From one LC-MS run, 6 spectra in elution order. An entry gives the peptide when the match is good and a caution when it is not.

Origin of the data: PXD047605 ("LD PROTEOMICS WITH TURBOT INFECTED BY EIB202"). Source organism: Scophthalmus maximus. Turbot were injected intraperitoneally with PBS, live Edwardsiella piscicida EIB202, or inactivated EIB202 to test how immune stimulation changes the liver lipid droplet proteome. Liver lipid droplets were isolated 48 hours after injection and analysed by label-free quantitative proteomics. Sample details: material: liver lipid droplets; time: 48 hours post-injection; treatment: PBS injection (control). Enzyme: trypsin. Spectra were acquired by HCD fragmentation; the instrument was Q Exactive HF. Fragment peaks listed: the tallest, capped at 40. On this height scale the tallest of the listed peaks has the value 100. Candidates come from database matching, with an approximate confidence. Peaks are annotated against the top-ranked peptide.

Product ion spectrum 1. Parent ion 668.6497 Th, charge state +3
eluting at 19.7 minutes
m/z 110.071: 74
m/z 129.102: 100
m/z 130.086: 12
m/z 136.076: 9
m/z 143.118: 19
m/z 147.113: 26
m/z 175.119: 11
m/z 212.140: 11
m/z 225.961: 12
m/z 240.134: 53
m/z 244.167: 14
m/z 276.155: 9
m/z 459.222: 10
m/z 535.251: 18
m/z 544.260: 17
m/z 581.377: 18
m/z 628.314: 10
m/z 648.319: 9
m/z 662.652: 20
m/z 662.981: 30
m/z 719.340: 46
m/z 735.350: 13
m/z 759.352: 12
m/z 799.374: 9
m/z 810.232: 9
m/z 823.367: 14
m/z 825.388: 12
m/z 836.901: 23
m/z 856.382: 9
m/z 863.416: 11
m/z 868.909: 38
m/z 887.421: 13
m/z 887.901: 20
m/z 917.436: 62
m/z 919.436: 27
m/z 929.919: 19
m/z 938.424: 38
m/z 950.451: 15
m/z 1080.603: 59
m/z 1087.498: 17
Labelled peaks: 110.071 imm(H), 129.102 y1-H2O, 130.086 y1-NH3, 147.113 y1, 212.140 b2-H2O, 276.155 y2, 459.222 y8(2+), 535.251 y4, 544.260 b9(2+), 662.652 p-H2O(3+), 662.981 p-NH3(3+), 719.340 y6, 735.350 b13(2+), 799.374 b14(2+), 823.367 y14(2+), 856.382 b15-NH3(2+), 863.416 b7, 887.901 y15(2+), 917.436 y8, 929.919 y16-NH3(2+), 938.424 y16(2+), 950.451 b8, 1087.498 b9
Ranked matches: {"KTEEFDLSHPTPSQMEK": 0.99}
Molecular formula: C86H134N22O31S | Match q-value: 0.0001

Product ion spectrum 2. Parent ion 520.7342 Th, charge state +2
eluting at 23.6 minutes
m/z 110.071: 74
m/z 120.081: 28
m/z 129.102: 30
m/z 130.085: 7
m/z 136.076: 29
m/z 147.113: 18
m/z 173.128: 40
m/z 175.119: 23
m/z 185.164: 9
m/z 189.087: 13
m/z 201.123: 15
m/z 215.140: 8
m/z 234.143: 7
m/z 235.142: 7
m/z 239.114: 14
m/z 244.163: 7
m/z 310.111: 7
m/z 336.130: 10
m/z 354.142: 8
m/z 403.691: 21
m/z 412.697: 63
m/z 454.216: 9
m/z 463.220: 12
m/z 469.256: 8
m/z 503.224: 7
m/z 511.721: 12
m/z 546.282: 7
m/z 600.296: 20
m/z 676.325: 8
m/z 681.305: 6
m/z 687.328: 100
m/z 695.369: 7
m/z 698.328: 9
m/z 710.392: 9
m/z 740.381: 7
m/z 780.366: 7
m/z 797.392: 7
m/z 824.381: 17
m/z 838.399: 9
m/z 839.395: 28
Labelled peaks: 110.071 imm(H), 120.081 imm(F), 175.119 y1, 189.087 a2, 239.114 int TH, 336.130 b3-H2O, 354.142 b3, 403.691 y6-H2O(2+), 412.697 y6(2+), 454.216 y7-H2O(2+), 463.220 y7(2+), 469.256 y3, 600.296 y4, 687.328 y5, 824.381 y6
Ranked matches: {"DTHSMFFR": 0.99}
Molecular formula: C46H65N13O13S | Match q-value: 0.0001 | Protein's organism: Scophthalmus maximus

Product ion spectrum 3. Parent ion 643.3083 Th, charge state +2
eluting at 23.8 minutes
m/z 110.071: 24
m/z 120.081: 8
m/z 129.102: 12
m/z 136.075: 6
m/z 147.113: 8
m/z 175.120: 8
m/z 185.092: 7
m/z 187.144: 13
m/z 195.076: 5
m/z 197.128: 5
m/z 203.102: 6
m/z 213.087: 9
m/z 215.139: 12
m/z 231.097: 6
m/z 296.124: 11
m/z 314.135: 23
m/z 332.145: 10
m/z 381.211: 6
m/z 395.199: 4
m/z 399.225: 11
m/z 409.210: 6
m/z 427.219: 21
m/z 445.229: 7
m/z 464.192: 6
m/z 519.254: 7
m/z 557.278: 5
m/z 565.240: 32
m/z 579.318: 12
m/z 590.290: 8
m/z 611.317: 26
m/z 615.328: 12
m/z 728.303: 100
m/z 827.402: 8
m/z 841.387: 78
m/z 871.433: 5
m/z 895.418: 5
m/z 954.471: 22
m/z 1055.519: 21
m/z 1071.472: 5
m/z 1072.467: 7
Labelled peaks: 136.075 imm(Y), 175.120 y1, 187.144 int TL-CO, 197.128 int TL-H2O, 203.102 a2, 213.087 b2-H2O, 215.139 int TL, 231.097 b2, 314.135 b3-H2O, 332.145 b3, 427.219 b4-H2O, 445.229 b4, 464.192 y3, 519.254 y8-H2O(2+), 565.240 y4, 728.303 y5, 841.387 y6, 954.471 y7, 1055.519 y8
Ranked matches: {"ETTLLYTC(cam)ER": 0.99}
Molecular formula: C54H88N14O20S | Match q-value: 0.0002

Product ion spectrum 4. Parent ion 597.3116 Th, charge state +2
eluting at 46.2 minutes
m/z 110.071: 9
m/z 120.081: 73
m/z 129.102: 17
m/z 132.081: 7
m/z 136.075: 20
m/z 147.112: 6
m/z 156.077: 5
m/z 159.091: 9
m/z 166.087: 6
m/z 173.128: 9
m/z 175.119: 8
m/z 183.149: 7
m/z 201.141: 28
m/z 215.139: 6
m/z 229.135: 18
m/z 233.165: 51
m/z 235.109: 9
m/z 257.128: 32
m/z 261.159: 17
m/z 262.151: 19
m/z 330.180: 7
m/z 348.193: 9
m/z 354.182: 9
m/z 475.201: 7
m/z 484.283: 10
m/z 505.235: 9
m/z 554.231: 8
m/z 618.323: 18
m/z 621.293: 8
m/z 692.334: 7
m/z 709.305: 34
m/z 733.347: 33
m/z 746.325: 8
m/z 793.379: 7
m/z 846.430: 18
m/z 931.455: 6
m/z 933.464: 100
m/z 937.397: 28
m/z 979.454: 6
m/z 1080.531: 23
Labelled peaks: 120.081 imm(F), 175.119 y1, 233.165 a2, 235.109 int FS, 261.159 b2, 262.151 y2, 330.180 b3-H2O, 348.193 b3, 505.235 y4, 618.323 y5, 733.347 y6, 846.430 y7, 933.464 y8, 1080.531 y9
Ranked matches: {"IFSLDLQDSR": 0.99}
Molecular formula: C52H84N14O18 | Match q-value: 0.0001

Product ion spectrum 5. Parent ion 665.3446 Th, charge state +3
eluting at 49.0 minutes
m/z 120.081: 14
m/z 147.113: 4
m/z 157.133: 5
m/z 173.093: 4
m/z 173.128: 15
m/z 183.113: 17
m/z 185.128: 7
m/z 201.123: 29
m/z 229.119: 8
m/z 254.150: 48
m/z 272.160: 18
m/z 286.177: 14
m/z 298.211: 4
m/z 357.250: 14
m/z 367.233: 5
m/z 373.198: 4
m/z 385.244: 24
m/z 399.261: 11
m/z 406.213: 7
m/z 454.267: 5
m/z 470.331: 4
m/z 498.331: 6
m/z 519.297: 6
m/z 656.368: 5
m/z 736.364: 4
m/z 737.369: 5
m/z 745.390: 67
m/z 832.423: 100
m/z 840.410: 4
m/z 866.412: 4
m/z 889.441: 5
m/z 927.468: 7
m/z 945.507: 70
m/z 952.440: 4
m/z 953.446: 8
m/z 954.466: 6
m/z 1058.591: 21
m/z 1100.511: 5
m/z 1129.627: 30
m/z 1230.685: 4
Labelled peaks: 120.081 imm(F), 147.113 y1, 840.410 y8, 927.468 y9, 954.466 b9
Ranked matches: {"HGFFPPSLALSGAEAVEHK": 0.60}
Apparently also in the isolation window: VTALLSPELC(cam)VK (2+), giving 201.123 b2, 272.160 b3, 385.244 b4, 406.213 y3, 498.331 b5, 519.297 y4, 745.390 y6, 832.423 y7, 945.507 y8, 1058.591 y9, 1129.627 y10

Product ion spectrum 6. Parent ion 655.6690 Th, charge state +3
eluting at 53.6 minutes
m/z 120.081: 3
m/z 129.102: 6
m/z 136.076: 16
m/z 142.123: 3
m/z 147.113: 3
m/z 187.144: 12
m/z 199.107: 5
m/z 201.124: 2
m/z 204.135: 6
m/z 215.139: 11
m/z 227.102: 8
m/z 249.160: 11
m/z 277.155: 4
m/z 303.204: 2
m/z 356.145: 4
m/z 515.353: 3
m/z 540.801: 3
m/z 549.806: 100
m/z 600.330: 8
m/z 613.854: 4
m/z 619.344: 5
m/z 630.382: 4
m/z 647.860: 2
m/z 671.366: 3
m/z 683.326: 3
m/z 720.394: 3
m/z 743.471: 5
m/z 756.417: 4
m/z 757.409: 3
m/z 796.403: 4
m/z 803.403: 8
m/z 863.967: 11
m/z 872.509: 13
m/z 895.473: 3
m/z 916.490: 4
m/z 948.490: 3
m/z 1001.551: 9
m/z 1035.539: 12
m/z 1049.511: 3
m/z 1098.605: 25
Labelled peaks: 120.081 imm(F), 129.102 y1-H2O, 136.076 imm(Y), 147.113 y1, 201.124 y2-NH3, 757.409 b7, 803.403 y7, 916.490 y8, 1049.511 b9
Ranked matches: {"TKEDLLGYEISDVFHAK": 0.90}
Molecular formula: C89H137N21O29 | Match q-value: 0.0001